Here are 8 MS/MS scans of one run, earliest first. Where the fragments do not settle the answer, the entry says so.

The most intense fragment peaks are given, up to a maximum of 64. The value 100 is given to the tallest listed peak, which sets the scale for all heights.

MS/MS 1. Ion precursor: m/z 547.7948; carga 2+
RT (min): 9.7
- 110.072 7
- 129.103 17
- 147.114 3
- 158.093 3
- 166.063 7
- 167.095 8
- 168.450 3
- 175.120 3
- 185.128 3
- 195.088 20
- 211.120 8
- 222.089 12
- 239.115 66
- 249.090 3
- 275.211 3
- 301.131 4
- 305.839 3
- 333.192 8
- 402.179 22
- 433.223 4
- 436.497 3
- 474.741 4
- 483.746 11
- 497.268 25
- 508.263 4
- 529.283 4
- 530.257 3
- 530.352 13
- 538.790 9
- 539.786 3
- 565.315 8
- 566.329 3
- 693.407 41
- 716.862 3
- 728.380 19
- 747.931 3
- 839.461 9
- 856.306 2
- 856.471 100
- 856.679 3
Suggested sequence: THYYGGIRK (0.99)
Observed mass: 1093.575 Da
Interpreted peaks:
mz,ion
110.072,imm(H)
129.103,y1-H2O
147.114,y1
211.120,a2
239.115,b2
301.131,int(HY)
402.179,b3
474.741,b8 2+
497.268,y8 2+
538.790,prec-H2O 2+
693.407,y6
856.471,y7

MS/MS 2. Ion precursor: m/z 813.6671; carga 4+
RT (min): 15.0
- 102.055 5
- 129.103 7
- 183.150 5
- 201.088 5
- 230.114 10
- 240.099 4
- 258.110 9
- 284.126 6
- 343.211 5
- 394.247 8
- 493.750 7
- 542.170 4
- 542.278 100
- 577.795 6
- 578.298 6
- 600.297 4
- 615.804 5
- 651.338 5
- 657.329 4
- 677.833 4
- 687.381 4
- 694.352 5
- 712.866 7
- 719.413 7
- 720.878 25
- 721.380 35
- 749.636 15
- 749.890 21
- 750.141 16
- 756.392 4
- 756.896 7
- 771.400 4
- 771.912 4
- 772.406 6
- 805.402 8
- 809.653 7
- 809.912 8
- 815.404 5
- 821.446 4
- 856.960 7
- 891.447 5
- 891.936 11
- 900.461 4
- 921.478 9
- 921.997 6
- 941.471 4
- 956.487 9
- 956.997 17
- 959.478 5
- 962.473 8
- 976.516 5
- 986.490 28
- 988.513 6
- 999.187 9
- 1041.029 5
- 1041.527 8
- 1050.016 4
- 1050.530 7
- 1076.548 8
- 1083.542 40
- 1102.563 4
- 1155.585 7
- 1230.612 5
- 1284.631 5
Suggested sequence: QEPPAKPVEPEKPDAANVAEAPPSDESKPAR (0.90)
Observed mass: 3250.639 Da
Interpreted peaks:
mz,ion
102.055,imm(E)
201.088,int(AE)
230.114,a2
240.099,b2-H2O
258.110,b2
284.126,int(PDA)
343.211,y3
394.247,int(PPAK)
493.750,y9 2+
542.278,y10 2+
577.795,y11 2+
578.298,y11 2+ M+1
600.297,b17 3+
651.338,b6
677.833,y13 2+
687.381,y6
891.447,b17-NH3 2+
959.478,b9-NH3
976.516,b9
986.490,y9
1041.029,b20-NH3 2+
1041.527,b20-NH3 2+ M+1
1076.548,b21-NH3 2+
1083.542,y10

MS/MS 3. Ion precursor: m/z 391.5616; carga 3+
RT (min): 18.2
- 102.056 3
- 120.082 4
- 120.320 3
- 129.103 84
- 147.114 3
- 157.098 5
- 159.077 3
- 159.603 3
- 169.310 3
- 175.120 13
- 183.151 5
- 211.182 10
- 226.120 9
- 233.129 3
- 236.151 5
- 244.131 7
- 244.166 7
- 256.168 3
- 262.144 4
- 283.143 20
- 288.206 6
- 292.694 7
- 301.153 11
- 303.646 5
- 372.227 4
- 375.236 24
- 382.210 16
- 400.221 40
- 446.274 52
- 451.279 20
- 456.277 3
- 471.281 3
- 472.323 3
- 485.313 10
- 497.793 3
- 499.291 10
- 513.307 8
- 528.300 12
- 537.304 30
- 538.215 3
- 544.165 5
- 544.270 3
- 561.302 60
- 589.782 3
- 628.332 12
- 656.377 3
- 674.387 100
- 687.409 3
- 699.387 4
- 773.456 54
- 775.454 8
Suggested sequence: VGDKVLDASLR (0.99)
Observed mass: 1171.663 Da
Interpreted peaks:
mz,ion
129.103,a2
157.098,b2
159.077,int(AS)
175.120,y1
244.131,a3
288.206,y2
301.153,int(GDK)
372.227,a4
375.236,y3
382.210,b4-H2O
400.221,b4
446.274,y4
451.279,y8 2+
499.291,b5
528.300,y10-H2O 2+
537.304,y10 2+
544.270,y5-NH3
561.302,y5
656.377,y6-H2O
674.387,y6
773.456,y7

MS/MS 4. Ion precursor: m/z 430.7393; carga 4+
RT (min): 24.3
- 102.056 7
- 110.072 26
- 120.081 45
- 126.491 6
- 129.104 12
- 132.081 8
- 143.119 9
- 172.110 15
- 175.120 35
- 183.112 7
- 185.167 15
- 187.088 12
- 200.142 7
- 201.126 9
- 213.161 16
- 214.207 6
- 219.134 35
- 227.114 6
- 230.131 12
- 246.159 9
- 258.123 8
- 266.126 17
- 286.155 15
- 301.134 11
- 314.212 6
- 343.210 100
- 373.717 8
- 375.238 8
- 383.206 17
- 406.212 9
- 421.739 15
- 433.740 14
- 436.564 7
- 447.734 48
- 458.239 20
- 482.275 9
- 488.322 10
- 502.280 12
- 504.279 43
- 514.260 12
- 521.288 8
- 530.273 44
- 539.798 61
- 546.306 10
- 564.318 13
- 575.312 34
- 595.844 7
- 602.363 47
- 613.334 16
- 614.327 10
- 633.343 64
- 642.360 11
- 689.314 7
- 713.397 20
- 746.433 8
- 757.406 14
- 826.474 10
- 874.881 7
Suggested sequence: REPFVAGHLAAIDPAR (0.99)
Observed mass: 1718.928 Da
Interpreted peaks:
mz,ion
102.056,imm(E)
110.072,imm(H)
120.081,imm(F)
172.110,y3 2+
175.120,y1
246.159,y2
266.126,int(AGH)
286.155,b2
343.210,y3
383.206,b3
447.734,b8 2+
458.239,y4
482.275,y9 2+
502.280,y10-NH3 2+
504.279,b9 2+
530.273,b4
539.798,b10 2+
546.306,y11 2+
575.312,b11 2+
595.844,y12 2+
642.360,y6
713.397,y7
757.406,b7
826.474,y8

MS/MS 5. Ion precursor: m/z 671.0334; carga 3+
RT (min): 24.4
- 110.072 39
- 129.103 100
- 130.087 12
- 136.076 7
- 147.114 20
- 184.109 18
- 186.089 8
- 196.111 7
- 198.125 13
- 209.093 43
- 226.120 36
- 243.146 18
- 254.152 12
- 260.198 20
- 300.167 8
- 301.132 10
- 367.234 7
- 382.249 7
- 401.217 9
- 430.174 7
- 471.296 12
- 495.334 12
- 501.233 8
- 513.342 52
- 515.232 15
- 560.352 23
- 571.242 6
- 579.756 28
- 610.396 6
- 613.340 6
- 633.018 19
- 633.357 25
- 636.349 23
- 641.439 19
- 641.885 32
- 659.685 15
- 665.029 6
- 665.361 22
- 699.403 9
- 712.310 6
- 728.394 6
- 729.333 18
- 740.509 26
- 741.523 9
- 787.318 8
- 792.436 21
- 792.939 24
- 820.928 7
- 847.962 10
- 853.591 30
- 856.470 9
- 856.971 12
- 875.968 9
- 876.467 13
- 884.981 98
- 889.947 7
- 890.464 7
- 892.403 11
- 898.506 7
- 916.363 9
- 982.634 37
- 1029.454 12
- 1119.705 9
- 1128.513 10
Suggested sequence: NKGQWDYHEIVKPGVLK (0.99)
Observed mass: 2010.078 Da
Interpreted peaks:
mz,ion
110.072,imm(H)
129.103,y1-H2O
130.087,y1-NH3
136.076,imm(Y)
147.114,y1
186.089,int(GQ)
226.120,b2-NH3
243.146,b2
254.152,int(PGV)
260.198,y2
300.167,b3
301.132,int(YH)
367.234,int(PGVL)
382.249,int(VKPG)
430.174,int(QWD)
513.342,y5
515.232,b8 2+
560.352,y10 2+
571.242,b9-NH3 2+
579.756,b9 2+
633.018,y16 3+
633.357,y16 3+ M+1
641.439,y6
641.885,y11 2+
665.029,prec-H2O 3+
665.361,prec-NH3 3+
699.403,y12 2+
712.310,b6-NH3
729.333,b6
740.509,y7
792.436,y13 2+
792.939,y13 2+ M+1
847.962,y14-NH3 2+
853.591,y8
856.470,y14 2+
856.971,y14 2+ M+1
875.968,y15-H2O 2+
876.467,y15-NH3 2+
884.981,y15 2+
892.403,b7
982.634,y9
1029.454,b8
1119.705,y10

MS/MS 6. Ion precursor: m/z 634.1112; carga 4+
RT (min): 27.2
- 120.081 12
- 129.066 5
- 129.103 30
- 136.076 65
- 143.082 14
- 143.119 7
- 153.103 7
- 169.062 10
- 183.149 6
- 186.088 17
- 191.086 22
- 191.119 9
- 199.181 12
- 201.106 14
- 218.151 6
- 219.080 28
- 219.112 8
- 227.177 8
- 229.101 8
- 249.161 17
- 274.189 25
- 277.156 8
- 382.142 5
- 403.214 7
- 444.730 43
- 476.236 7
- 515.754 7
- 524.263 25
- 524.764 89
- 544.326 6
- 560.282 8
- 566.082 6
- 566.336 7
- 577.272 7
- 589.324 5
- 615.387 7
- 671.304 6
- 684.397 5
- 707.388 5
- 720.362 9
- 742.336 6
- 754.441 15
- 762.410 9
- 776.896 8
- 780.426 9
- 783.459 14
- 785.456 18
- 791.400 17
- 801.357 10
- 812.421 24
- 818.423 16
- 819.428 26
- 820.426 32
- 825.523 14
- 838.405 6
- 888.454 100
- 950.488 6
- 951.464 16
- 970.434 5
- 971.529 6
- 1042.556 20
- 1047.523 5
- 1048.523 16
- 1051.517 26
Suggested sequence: GQSPLAVKDRLDNGEKPLLLDVR (0.90)
Observed mass: 2532.416 Da
Interpreted peaks:
mz,ion
169.062,b2-NH3
186.088,b2
274.189,y2
566.082,y20 4+
566.336,y20 4+ M+1
615.387,y5
684.397,y18 3+
754.441,y20 3+
783.459,y21 3+
825.523,y7

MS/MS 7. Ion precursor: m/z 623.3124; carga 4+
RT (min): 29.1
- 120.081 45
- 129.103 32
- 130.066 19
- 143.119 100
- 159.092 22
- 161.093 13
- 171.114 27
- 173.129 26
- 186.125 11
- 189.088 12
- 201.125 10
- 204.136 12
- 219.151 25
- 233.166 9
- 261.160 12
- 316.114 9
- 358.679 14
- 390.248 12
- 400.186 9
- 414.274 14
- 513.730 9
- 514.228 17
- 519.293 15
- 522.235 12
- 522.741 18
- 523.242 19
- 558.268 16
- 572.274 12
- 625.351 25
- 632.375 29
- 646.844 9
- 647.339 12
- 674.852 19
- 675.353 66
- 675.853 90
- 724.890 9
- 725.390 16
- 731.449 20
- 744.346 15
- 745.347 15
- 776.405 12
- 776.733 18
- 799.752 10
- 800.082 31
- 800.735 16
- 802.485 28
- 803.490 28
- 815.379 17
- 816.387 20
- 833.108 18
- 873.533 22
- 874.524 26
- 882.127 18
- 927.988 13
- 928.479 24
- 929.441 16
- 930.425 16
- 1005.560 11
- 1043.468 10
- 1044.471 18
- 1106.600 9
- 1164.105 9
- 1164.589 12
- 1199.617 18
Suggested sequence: TGRNEWANNVGGETMAAVIESRK (0.90)
Observed mass: 2489.220 Da
Interpreted peaks:
mz,ion
129.103,y1-H2O
159.092,imm(W)
390.248,y3
513.730,b9-NH3 2+
519.293,y4
522.235,b9 2+
558.268,b5
632.375,y5
674.852,y13 2+
731.449,y6
744.346,b6
802.485,y7
803.490,y7 M+1
815.379,b7
873.533,y8
929.441,b8
1043.468,b9

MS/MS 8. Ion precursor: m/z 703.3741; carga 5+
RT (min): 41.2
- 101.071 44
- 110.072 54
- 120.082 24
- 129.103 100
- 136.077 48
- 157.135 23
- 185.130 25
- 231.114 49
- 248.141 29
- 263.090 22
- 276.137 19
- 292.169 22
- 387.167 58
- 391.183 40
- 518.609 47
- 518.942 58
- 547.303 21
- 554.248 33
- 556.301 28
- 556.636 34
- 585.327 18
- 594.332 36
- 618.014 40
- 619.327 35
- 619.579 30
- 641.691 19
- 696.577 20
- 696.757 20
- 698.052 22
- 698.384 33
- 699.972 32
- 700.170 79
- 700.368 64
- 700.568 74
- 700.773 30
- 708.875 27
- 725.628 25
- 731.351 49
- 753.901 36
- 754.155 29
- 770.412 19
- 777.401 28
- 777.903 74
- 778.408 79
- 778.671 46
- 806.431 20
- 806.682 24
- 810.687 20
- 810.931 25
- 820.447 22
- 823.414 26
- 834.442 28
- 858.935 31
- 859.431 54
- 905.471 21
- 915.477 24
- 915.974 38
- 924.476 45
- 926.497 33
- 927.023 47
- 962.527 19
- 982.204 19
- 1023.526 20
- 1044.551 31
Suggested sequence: QFQVIDALRHPEHILAALNGEHVGTIVYKDE (0.60); or another sequence or form (0.40)
Observed mass: 3511.834 Da
Interpreted peaks:
mz,ion
101.071,a1
110.072,imm(H)
120.082,imm(F)
136.077,imm(Y)
248.141,a2
263.090,y2
276.137,b2
387.167,b3-NH3
391.183,y3
554.248,y4
699.972,prec-NH3 5+
700.170,prec-NH3 5+ M+1
700.368,prec-NH3 5+ M+2
700.568,prec-NH3 5+ M+3
708.875,b12-H2O 2+
777.401,b13-H2O 2+
777.903,b13-NH3 2+
778.408,b13-NH3 2+ M+1
834.442,b14-NH3 2+
915.477,b8
924.476,y8
926.497,b16-NH3 2+
962.527,y18-H2O 2+
1023.526,y9

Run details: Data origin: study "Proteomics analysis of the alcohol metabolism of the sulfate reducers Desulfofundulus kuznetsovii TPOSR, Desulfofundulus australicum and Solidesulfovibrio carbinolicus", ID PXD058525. Sample conditions: material: cells; genotype: wild type; treatment: electron donor: methanol; dose: 20 mM; medium: sulfate basal medium with cobalt and vitamin B12; time: mid-exponential phase. Protein digestion was performed with trypsin. Acquisition: HCD on Orbitrap Exploris 480.